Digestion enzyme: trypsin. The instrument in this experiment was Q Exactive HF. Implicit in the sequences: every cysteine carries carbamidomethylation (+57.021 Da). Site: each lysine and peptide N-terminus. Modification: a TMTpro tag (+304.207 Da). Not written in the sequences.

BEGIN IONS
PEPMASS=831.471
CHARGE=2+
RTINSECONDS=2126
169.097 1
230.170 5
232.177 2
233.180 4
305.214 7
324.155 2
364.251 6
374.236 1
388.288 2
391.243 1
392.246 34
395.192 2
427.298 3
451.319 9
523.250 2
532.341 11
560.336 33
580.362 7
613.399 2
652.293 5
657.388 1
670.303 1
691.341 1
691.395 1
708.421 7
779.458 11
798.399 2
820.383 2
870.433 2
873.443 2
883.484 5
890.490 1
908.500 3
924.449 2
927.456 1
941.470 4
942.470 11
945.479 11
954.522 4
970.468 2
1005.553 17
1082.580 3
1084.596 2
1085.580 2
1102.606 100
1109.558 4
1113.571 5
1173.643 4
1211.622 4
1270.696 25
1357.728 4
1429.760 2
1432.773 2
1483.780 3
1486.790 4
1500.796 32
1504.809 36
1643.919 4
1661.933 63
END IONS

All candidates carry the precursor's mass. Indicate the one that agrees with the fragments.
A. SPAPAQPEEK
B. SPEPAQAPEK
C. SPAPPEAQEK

(C)
Compare the matched b and y ions: 11 for A, 7 for B and 16 for C.

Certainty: 99%
Interpreted peaks: y7 at 1102.606; precursor at 1661.933; b1 at 392.246; b3 at 560.336; y9 at 1270.696; y6 at 1005.553; a3 at 532.341; y4 at 779.458; y1 at 451.319; y2 at 580.362; y3 at 708.421; intact tag at 305.214; a1 at 364.251; int PPEAQE at 652.293; b6 at 883.484; y8 at 1173.643; b7 at 954.522; b9 at 1211.622; b8 at 1082.580; y5 at 908.500; int PPEAQ at 523.250; int APPE at 395.192; y7-NH3 at 1085.580; int PPE at 324.155; y7-H2O at 1084.596; y5-H2O at 890.490; b4 at 657.388; y3-NH3 at 691.395; int PA at 169.097